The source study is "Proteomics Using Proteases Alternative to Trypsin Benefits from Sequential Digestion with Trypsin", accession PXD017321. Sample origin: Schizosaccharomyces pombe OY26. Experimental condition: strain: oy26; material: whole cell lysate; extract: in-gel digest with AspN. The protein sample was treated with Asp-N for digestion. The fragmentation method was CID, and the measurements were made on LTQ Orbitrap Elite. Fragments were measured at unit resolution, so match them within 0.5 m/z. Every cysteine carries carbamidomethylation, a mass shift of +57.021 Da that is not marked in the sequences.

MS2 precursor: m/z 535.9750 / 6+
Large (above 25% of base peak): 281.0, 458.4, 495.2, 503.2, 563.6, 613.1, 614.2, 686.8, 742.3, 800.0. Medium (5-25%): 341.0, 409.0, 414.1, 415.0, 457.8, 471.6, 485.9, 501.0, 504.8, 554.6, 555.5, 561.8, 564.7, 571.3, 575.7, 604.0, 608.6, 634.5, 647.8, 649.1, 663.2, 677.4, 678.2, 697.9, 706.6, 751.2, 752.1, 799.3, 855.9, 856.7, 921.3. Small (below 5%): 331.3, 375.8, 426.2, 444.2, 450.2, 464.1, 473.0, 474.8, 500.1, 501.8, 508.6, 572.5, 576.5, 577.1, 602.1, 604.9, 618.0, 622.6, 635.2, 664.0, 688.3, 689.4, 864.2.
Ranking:
- DLRAVAKATHGFSGADLEFVVQRAVKLAIK | 0.99
Calculated monoisotopic mass: 3209.8037 Da
Matched intensity: 40%
Cleavages seen: 9 of 29
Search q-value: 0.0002
Protein: Cell division cycle protein 48 (cdc48, Q9P3A7)
Measured neutral mass: 3209.806 Da
Stretches of unproven order: D1-F12, S13-A15, V21-K26, A28-K30
Fragment assignments:
y12++: 686.8
y10++: 563.6
y11++: 613.1
b15+++: 495.2
y7+ or b15++: 742.3
b16++: 799.3
b17+++ or y15-H2O+++: 571.3
y18+++: 649.1
y13++: 751.2
b12++: 634.5
b19+++: 663.2
y3+: 331.3
y4+: 444.2